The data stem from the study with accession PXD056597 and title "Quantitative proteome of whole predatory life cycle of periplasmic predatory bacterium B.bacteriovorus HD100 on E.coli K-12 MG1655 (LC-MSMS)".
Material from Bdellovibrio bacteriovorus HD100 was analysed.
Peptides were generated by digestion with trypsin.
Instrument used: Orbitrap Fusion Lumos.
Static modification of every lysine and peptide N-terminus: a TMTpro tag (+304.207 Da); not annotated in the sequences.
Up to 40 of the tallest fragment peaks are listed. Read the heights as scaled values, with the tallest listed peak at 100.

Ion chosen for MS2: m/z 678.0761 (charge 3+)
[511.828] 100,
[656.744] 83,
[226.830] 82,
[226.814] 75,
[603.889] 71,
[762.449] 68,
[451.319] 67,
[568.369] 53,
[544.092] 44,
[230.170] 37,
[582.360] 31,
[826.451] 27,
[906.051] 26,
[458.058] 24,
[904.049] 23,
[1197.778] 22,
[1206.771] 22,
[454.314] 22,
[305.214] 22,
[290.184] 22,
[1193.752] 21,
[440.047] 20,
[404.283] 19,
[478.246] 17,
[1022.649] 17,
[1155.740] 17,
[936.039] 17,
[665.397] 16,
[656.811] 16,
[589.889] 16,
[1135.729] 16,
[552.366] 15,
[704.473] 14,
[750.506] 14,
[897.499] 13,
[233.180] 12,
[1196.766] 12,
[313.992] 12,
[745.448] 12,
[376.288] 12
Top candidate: KAVDLAPM[Oxidation]MK 0.95
Mods: oxidation on M8
Chemical formula: C72[13C]21H161N15[15N]6O23S2
Monoisotopic mass: 2031.2042 Da
Precursor mass error: +1.1 ppm
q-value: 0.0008
Protein match: Putative amidase (Bd2708, Q6MJR1)
Taxon: Bdellovibrio bacteriovorus
Observed mass: 2031.206 Da
Residues whose order the peaks leave open: K1-V3, P7-M8
Identified fragments: 451.32 -> y1 +K; 582.36 -> y2 +M; 826.45 -> y4 +PM[Oxidation]; 454.31 -> b3^2+ +KAV; 1022.65 -> b4 +D; 511.83 -> b4^2+; 1135.73 -> b5 +L; 568.37 -> b5^2+; 1206.77 -> b6 +A; 603.89 -> b6^2+; 665.40 -> y3-CH4SO; 762.45 -> y4-CH4SO; 656.74 -> precursor-CH4SO^3+; 305.21 -> whole tag